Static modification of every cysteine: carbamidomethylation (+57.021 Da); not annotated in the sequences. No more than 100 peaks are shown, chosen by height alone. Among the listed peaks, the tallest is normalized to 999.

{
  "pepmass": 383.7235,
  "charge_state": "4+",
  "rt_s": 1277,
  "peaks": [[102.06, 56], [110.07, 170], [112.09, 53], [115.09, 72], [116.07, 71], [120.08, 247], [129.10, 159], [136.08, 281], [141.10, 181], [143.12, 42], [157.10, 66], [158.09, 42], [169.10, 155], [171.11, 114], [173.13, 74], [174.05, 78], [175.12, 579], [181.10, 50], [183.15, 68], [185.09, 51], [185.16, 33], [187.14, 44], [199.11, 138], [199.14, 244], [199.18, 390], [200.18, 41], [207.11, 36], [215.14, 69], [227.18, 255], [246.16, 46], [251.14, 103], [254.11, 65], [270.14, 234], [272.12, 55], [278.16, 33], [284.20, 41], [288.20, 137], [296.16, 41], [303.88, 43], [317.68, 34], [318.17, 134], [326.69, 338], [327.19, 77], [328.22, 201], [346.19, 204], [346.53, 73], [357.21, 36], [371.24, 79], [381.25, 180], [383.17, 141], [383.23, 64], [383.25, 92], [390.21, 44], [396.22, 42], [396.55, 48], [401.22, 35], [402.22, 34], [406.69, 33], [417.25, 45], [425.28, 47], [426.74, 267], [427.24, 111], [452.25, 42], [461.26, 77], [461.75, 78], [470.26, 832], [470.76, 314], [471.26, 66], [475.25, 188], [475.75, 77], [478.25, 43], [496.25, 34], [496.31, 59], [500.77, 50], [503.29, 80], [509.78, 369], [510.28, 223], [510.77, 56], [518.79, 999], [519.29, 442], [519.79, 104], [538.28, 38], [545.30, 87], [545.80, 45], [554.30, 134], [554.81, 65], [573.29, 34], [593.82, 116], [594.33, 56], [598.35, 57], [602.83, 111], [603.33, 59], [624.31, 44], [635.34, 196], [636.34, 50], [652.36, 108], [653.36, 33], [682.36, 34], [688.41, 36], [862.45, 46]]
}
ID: LITPAPSSLPHSRR (near certain, 99%)
Modified residues: none | Molecular formula: C67H114N22O19 | Monoisotopic mass: 1530.8631 Da | Mass error: +1.2 ppm | Bonds covered: 9 of 13 | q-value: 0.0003 | Organism: Homo sapiens | Residues whose order the peaks leave open: S8-L9, H11-R13
Interpreted peaks:
- y1, 175.12
- y4++, 278.16
- y5, 652.36
- y5++, 326.69
- y7++, 426.74
- y8++, 470.26
- y9++, 518.79
- y9+++, 346.19
- y10++, 554.30
- y11++, 602.83
- b2, 227.18
- b3, 328.22
- b4, 425.28
- b5, 496.31
- y1-NH3, 158.09
- y3-NH3, 401.22
- y4-NH3, 538.28
- y5-NH3, 635.34
- y5-H2O++, 317.68
- y5-NH3++, 318.17
- y8-H2O++, 461.26
- y8-NH3++, 461.75
- y9-H2O++, 509.78
- y10-H2O++, 545.30
- y11-H2O++, 593.82
- a2, 199.18
- PA-CO internal, 141.10
- PS-CO internal, 157.10
- PA internal, 169.10
- TP-CO internal, 171.11
- TP-H2O internal, 181.10
- PS internal, 185.09
- IT-CO internal, 187.14
- TP internal, 199.11
- IT internal, 215.14
- PSS-H2O internal, 254.11
- TPA internal, 270.14
- PSS internal, 272.12
- ITPA internal, 383.23
- PHSR internal, 478.25
- immonium H, 110.07
- immonium R-NH3, 112.09
- a2 isotope, 200.18
- y5++ isotope, 327.19
- y9+++ isotope, 346.53
- y7++ isotope, 427.24
- y8++ isotope, 470.76
- y8++ 2nd isotope, 471.26
- y9-H2O++ isotope, 510.28
- y9++ isotope, 519.29
- y9++ 2nd isotope, 519.79
- y10-H2O++ isotope, 545.80
- y10++ isotope, 554.81
- y11-H2O++ isotope, 594.33
- y11++ isotope, 603.33
- y5-NH3 isotope, 636.34
- y5 isotope, 653.36

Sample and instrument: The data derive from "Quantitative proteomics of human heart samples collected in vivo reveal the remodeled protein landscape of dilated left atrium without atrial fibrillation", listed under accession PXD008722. Species: Homo sapiens. The sample: material: right atrium biopsy; clinical group: mitral valve regurgitation; fraction: 6. Protease for the digest: trypsin. Precursors were fragmented using HCD; instrument: Q Exactive.